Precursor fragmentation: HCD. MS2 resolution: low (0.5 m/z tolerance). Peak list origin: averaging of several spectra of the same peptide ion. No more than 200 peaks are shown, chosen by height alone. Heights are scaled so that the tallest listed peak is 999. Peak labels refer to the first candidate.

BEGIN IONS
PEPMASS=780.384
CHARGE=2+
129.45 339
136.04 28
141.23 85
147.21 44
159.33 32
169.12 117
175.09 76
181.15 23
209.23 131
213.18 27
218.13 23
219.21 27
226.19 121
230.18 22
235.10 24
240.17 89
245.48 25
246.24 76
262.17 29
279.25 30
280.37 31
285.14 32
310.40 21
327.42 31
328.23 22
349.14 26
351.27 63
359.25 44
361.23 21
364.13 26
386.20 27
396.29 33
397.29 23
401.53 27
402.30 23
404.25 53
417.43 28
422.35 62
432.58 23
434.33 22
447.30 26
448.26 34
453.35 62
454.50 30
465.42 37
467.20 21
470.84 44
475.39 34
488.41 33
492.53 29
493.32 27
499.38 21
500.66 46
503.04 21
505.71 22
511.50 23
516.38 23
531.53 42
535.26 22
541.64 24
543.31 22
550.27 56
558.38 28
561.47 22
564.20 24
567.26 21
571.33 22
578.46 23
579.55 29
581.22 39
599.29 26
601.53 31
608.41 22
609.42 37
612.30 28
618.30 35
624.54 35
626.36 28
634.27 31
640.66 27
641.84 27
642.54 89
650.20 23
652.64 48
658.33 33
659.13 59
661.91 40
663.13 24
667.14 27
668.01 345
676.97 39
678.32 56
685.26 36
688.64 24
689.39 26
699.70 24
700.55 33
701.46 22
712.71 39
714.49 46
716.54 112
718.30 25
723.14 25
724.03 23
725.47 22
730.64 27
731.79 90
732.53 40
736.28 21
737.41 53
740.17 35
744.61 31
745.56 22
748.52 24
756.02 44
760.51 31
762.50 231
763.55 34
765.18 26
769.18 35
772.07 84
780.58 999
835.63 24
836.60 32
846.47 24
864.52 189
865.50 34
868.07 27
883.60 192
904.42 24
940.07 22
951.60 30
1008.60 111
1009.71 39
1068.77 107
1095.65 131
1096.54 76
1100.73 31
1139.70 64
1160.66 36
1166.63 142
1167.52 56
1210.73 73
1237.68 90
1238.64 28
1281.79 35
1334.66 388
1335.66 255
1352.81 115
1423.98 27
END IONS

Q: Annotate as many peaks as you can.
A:
- y1 +R, 175.09
- y3 +AD, 361.23
- y7, 864.52
- y9 +GS, 1008.60
- y10 +S, 1095.65
- y11 +A, 1166.63
- y12 +A, 1237.68
- y13 +P, 1334.66
- y13++, 668.01
- b2 +PK, 226.19
- b5 +PAA, 465.42
- b7 +SG, 609.42
- y7-H2O, 846.47
- b2-NH3, 209.23
- b5-H2O, 447.30
- b5-NH3, 448.26
- imm W, 159.33
- y7 isotope, 865.50
- y9 isotope, 1009.71
- y10 isotope, 1096.54
- y11 isotope, 1167.52
- y12 isotope, 1238.64
- y13 isotope, 1335.66

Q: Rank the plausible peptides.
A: PKPAASGSPWYGADR [secure]

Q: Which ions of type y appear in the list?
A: y1, y3, y7, y9, y10, y11, y12 and y13.